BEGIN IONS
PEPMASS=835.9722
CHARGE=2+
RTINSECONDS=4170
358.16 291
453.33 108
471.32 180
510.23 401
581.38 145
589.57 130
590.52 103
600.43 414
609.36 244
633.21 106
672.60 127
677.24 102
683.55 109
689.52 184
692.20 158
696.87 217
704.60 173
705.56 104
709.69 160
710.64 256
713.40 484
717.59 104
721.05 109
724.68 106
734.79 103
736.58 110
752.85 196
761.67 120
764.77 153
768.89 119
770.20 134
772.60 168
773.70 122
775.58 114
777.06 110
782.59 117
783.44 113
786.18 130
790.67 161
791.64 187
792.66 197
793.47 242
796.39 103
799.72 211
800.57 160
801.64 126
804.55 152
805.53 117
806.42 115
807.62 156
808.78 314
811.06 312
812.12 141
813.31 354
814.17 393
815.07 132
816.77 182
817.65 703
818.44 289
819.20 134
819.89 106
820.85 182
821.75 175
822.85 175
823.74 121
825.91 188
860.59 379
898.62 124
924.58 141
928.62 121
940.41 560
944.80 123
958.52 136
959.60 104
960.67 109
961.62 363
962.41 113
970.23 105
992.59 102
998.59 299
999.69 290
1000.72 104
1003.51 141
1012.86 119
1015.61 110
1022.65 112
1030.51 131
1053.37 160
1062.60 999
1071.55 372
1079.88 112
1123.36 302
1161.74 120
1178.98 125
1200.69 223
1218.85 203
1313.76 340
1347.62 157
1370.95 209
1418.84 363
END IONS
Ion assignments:
  358.16 y(4)
  471.32 y(5)
  600.43 y(6)
  713.40 y(7)
  860.59 y(8)
  961.62 y(9)
  1062.60 y(10)
  1161.74 y(11)
  1218.85 y(12)
  1347.62 y(13)
  1418.84 y(14)
  453.33 b(4)
  510.23 b(5)
  609.36 b(6)
  958.52 b(9)
  1071.55 b(10)
  1200.69 b(11)
  1313.76 b(12)
  1370.95 b(13)
  793.47 b(8)-H2O
  581.38 a(6) or y(11)^2
  959.60 b(9) 13C
Ranked matches:
  [Delta:H(2)C(2)]-LIAEGVTTFIEIGPGK | 0.90
Precursor error: +0.5 ppm; Matched intensity: 33%; Observed mass: 1669.930 Da

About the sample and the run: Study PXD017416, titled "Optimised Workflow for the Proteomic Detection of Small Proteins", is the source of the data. Source organism: Bacillus subtilis subsp. subtilis str. 168. The sample: strain: 168 trp+; material: cells (intracellular proteins); extract: Lys-C digest; method: LTQ Orbitrap Elite, CID. Ion dissociation was performed by CID. Fragments were measured at unit resolution, so match them within 0.5 m/z.